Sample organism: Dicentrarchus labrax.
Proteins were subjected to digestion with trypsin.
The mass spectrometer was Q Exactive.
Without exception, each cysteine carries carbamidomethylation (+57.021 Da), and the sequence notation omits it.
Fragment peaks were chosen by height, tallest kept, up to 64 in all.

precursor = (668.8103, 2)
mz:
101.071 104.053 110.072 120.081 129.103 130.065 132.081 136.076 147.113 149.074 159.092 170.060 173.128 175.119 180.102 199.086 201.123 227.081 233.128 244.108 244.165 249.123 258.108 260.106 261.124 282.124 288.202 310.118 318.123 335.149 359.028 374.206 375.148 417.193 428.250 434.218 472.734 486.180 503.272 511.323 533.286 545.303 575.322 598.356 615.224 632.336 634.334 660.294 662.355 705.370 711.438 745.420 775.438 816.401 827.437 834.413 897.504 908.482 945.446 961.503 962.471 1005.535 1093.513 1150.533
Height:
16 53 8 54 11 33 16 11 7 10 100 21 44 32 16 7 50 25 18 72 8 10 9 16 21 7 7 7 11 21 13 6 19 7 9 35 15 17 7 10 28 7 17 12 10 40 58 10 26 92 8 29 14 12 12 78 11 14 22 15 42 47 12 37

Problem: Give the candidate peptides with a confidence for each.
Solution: WGMQEATVVCR
Assignment confidence: high, 99%

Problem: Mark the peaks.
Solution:
101.071: Imm-Q
104.053: Imm-M
159.092: Imm-W
173.128: internal TV-CO
175.119: y1+
201.123: internal TV
244.108: b2+
258.108: internal QE
260.106: internal MQ
318.123: y2-NH3+
335.149: y2+
375.148: b3+
417.193: y3-NH3+
434.218: y3+
472.734: y8-H2O++
486.180: b4-NH3+
533.286: y4+
615.224: b5-NH3+
634.334: y5+
660.294: prec-NH3++
705.370: y6+
816.401: y7-H2O+
834.413: y7+
945.446: y8-NH3+
962.471: y8+
1093.513: y9+
1150.533: y10+

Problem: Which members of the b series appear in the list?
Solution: b2 and b3.

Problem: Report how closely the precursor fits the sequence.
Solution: That is an error of -0.2 ppm, since the calculated m/z is 668.8105.

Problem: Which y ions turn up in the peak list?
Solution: y1, y2, y3, y4, y5, y6, y7, y8, y9 and y10.

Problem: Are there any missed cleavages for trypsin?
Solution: The peptide contains none.